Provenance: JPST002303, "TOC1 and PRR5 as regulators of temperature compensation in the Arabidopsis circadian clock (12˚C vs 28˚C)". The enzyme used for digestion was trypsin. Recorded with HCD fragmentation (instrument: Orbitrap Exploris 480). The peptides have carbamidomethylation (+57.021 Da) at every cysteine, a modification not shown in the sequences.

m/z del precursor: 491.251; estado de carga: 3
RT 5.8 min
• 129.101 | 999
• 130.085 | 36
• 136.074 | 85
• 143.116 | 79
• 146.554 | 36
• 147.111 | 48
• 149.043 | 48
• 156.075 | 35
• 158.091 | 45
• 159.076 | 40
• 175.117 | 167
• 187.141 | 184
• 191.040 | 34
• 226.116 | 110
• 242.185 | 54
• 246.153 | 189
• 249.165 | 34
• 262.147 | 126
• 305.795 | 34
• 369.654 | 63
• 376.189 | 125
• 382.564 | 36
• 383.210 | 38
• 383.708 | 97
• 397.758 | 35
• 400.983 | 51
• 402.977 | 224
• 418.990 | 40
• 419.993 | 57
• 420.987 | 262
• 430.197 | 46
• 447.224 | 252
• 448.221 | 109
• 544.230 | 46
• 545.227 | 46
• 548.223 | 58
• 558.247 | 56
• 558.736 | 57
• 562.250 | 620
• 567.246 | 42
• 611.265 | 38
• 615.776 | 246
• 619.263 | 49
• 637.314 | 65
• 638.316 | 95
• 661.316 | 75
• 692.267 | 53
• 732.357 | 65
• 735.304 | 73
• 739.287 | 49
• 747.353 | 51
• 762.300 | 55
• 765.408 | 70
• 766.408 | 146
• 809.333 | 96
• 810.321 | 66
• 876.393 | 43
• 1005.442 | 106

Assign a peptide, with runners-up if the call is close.
LKPQEEKAEEDR
Assignment confidence: very strong
Alternative assignments: nothing close

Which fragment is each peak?
* 158.09 = y1-NH3
* 175.12 = y1
* 242.19 = b2
* 548.22 = y4
* 558.25 = y9-H2O++
* 558.74 = y9-NH3++
* 567.25 = y9++
* 615.78 = y10++
* 619.26 = y5
* 747.35 = y6
* 876.39 = y7
* 1005.44 = y8